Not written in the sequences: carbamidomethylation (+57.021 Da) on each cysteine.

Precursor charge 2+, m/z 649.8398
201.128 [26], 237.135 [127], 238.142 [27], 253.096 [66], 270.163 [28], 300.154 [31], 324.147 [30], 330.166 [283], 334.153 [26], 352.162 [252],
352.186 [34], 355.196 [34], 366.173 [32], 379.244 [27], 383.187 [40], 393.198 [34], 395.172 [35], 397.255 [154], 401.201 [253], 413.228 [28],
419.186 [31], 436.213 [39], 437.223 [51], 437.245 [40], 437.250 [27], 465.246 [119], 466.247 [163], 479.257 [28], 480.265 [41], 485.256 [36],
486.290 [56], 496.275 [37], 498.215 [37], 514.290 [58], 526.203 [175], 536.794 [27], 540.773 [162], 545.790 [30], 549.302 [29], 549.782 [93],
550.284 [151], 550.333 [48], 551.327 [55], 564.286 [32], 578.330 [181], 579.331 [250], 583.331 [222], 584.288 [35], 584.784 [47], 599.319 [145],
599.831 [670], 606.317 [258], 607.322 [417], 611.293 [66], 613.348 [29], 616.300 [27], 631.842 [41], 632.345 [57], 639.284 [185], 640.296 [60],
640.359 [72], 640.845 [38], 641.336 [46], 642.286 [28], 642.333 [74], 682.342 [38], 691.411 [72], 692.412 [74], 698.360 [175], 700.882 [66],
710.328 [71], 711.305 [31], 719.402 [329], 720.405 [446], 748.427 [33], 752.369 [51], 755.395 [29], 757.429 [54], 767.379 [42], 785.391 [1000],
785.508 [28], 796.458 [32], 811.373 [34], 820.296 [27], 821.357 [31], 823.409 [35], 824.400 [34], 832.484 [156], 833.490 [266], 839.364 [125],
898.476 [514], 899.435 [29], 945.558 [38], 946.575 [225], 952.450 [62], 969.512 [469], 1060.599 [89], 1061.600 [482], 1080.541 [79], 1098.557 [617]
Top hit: TVEAISDWHIK - near certain
Chemical formula: C59H91N15O18; Monoisotopic mass: 1297.6667 Da; Mass error: -1.2 ppm; Explained intensity: 40%; Precursor neutral mass: 1297.665 Da; Residues the ladder does not order: H9-K11
Annotated peaks: {"785.391": "y(6)", "1098.557": "y(9)", "898.476": "y(7)", "969.512": "y(8)", "330.166": "b(3)", "401.201": "b(4)", "583.331": "y(4)", "526.203": "SDWH internal", "698.360": "y(5)", "540.773": "y(9)-H2O^2", "397.255": "y(3)", "599.319": "y(10)^2", "549.782": "y(9)^2", "1080.541": "y(9)-H2O", "514.290": "b(5)", "486.290": "a(5)", "641.336": "parent-NH3^2", "767.379": "y(6)-H2O", "383.187": "b(4)-H2O", "496.275": "b(5)-H2O", "485.256": "y(8)^2", "393.198": "y(6)^2", "300.154": "VEA internal", "379.244": "y(3)-H2O"}
Apparently also in the isolation window: VHDLLIGISSSR (2+), giving b(2) 237.135, b(3) 352.162, y(4) 436.213, b(4) 465.246, y(5) 549.302, b(5) 578.330, y(6) 606.317, b(6) 691.411, y(7) 719.402, y(8) 832.484, y(10) 1060.599

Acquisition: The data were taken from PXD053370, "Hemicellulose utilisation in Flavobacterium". Organism of origin: Flavobacterium sp. F52. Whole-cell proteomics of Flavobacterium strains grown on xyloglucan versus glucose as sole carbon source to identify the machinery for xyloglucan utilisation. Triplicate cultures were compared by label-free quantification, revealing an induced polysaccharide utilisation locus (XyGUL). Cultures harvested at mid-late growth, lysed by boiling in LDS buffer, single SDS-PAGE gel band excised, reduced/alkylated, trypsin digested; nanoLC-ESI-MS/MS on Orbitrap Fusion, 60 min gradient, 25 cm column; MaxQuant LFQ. Experimental condition: strain: DSM2064 (UW101); material: whole cells; medium: minimal A medium with xyloglucan. Cleaved with trypsin. Instrument used: Orbitrap Fusion.